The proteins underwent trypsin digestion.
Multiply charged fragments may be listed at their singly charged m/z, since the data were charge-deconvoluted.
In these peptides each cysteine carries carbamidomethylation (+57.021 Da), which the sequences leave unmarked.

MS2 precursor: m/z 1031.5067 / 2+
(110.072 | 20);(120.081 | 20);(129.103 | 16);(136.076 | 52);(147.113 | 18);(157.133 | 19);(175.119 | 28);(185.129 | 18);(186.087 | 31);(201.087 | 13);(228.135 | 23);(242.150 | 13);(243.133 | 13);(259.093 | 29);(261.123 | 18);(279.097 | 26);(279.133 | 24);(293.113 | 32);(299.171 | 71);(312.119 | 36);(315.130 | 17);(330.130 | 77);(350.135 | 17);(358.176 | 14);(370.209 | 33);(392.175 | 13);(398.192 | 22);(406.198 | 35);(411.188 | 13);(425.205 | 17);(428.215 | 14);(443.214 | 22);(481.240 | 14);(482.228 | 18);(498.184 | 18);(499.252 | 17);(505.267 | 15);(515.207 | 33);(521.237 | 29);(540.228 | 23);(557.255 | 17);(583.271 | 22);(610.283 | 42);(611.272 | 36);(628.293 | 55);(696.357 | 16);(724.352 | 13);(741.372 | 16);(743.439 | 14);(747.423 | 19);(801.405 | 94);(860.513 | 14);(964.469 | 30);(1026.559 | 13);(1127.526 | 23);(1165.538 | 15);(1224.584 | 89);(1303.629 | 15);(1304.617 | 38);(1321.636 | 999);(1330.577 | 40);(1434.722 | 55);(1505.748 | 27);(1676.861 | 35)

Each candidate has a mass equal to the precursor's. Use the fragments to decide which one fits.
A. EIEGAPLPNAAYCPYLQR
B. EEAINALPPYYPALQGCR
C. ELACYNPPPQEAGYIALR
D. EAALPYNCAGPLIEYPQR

Chosen: B (EEAINALPPYYPALQGCR). The matched b and y ions number 3 for A, 15 for B, 2 for C and 3 for D.

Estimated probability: 0.99
Fragment assignments: imm(Y) 136.076; AI-CO internal 157.133; y1 175.119; AI internal 185.129; NA internal 186.087; EA internal 201.087; IN internal 228.135; LQ internal 242.150; b2 259.093; PY internal 261.123; AIN internal 299.171; b3-H2O 312.119; b3 330.130; PPY internal 358.176; AINA internal 370.209; y3 392.175; b4-H2O 425.205; EAIN internal 428.215; b4 443.214; PPYY internal 521.237; b5-NH3 540.228; b5 557.255; b6-H2O 610.283; b6-NH3 611.272; b6 628.293; b7-NH3 724.352; b7 741.372; y7 801.405; y8 964.469; y9 1127.526; y10 1224.584; y11-NH3 1304.617; y11 1321.636; y12 1434.722; y13 1505.748